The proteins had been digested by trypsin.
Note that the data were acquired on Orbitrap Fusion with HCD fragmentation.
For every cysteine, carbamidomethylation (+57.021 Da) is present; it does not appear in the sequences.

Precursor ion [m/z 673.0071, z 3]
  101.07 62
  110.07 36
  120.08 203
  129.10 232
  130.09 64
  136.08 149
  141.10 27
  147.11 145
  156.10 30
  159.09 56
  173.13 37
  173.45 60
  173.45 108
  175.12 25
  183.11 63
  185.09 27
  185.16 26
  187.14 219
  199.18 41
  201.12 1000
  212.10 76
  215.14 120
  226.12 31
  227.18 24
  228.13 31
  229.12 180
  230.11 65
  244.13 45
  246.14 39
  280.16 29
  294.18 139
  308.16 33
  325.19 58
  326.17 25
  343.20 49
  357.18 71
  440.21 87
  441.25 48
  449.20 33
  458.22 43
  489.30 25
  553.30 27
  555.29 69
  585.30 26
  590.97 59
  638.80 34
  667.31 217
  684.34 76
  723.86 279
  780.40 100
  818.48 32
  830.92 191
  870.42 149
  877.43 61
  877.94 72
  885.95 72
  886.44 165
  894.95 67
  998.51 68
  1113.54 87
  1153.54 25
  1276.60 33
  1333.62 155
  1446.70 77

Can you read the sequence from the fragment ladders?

For precursor m/z 673.0071 and charge 3+: neutral mass 2015.999 Da.

Stepping through the y ions from the C-terminus, beginning from water plus a proton (19.018):
y1 147.11: +128.09 = K
y2 294.18: +147.07 = F
y3 441.25: +147.07 = F
y4 555.29: +114.04 = N
y5 684.34: +129.05 = E
y6 870.42: +186.08 = W
y7 998.51: +128.09 = K
y8 1113.54: +115.03 = D
y9 1276.60: +163.06 = Y
y10 1333.62: +57.02 = G
y11 1446.70: +113.08 = L/I
Final y -> MH+: 570.31 = a gap (residues unknown)

The b series is read from the N-terminus and starts from a proton (1.007):
b2 229.12: +228.11 = a gap that could be D + L/I, or E + V, or M + P
b3 357.18: +128.06 = Q
b4 458.22: +101.04 = T

Between the cleavages of b 458.22 and y 1446.70, by the precursor mass: 113.09 = L/I

Putting the steps together: {228.11}QTLLGYDKWENFFK. This is not a full sequence. Read L as L or I.

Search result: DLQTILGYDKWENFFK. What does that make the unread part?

Gap 228.11 -> DL (228.111)
Whole peptide: calculated 2015.999 Da, measured 2015.999.

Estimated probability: 0.99
Peaks accounted for:
ion	m/z
y1	147.11
y2	294.18
y3	441.25
y4	555.29
y5	684.34
y6	870.42
y7	998.51
y8	1113.54
y9	1276.60
y9^2	638.80
y10	1333.62
y10^2	667.31
y11	1446.70
y11^2	723.86
y12^2	780.40
y13^2	830.92
y14^2	894.95
b2	229.12
b3	357.18
b4	458.22
y1-18	129.10
y1-17	130.09
y14-18^2	885.95
y14-17^2	886.44
b4-18	440.21
b5-18	553.30
a2	201.12
int(TI-28)	187.14
int(IL-28)	199.18
int(QT-18)	212.10
int(TI)	215.14
int(IL)	227.18
int(QT)	230.11
int(DK)	244.13
int(LQT-18)	325.19
int(LQT)	343.20
int(LGYD)	449.20
imm Q	101.07
imm F	120.08
imm Y	136.08
imm W	159.09